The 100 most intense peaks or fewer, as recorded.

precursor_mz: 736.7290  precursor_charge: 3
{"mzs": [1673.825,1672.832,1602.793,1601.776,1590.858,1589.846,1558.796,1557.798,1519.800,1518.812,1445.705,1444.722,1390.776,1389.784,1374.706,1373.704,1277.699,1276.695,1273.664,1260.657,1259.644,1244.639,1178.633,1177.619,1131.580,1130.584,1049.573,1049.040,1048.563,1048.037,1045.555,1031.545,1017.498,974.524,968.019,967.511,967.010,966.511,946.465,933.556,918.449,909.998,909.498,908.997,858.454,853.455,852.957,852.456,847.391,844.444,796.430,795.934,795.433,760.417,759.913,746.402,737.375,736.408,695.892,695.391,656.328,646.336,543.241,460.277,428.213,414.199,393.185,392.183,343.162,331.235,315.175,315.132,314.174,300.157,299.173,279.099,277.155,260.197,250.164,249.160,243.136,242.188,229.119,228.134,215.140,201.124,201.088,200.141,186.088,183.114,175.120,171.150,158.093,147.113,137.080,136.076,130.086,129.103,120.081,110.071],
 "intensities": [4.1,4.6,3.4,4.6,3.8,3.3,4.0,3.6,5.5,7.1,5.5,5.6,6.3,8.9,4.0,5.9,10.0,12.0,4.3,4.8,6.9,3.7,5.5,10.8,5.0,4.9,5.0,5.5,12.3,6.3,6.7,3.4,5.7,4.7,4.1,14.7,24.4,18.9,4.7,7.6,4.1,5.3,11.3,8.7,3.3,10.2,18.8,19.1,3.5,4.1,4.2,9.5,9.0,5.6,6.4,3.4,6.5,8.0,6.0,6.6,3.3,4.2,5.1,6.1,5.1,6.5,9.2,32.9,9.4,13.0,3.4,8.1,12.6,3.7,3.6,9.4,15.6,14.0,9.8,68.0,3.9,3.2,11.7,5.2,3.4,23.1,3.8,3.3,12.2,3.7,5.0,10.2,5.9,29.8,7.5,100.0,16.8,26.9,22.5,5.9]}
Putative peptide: LYDINAELVEDRGFLEALK
Conf.: 0.90
Competing matches: none in contention
Modifications: none
Chemical formula: C100H158N24O32
Mass error: +8.0 ppm
Intensity explained: 79%
Bonds covered: 14 of 18
Residues the ladder does not order: E10-D11, R12-L15
Assigned peaks: 147.113 y1, 260.197 y2, 331.235 y3, 460.277 y4, 933.556 y8, 1177.619 y10, 1276.695 y11, 1389.784 y12, 695.391 y12^2, 1518.812 y13, 759.913 y13^2, 1589.846 y14, 795.433 y14^2, 852.456 y15^2, 908.997 y16^2, 966.511 y17^2, 1048.037 y18^2, 277.155 b2, 392.183 b3, 1031.545 b9, 129.103 y1-18, 130.086 y1-17, 242.188 y2-18, 249.160 a2, 158.093 internal NA-28, 186.088 internal NA, 200.141 internal IN-28, 201.088 internal AE, 201.124 internal DI-28, 215.140 internal EL-28, 228.134 internal IN, 229.119 internal DI, 243.136 internal EL, 279.099 internal YD, 299.173 internal INA, 314.174 internal AEL, 315.132 internal NAE, 343.162 internal DIN, 414.199 internal DINA, 428.213 internal INAE, 120.081 immonium F, 136.076 immonium Y, 137.080 immonium Y 13C, 250.164 a2 13C, 315.175 internal AEL 13C, 393.185 b3 13C, 695.892 y12^2 13C, 760.417 y13^2 13C, 795.934 y14^2 13C, 796.430 y14^2 13C2, 852.957 y15^2 13C, 853.455 y15^2 13C2, 909.498 y16^2 13C, 909.998 y16^2 13C2, 967.010 y17^2 13C, 967.511 y17^2 13C2, 968.019 y17^2 13C3, 1277.699 y11 13C, 1390.776 y12 13C, 1590.858 y14 13C

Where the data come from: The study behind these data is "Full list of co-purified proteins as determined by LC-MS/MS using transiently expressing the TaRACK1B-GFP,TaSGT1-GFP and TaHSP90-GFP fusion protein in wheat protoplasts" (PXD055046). Sample source (organism): Triticum aestivum. Conditions of this sample: material: protoplasts; genotype: transient expression of TaSGT1-GFP; treatment: bait TaSGT1-GFP; time: 16 h after transfection; extract: immunoprecipitation eluate. The protease used was trypsin. Fragmentation | HCD.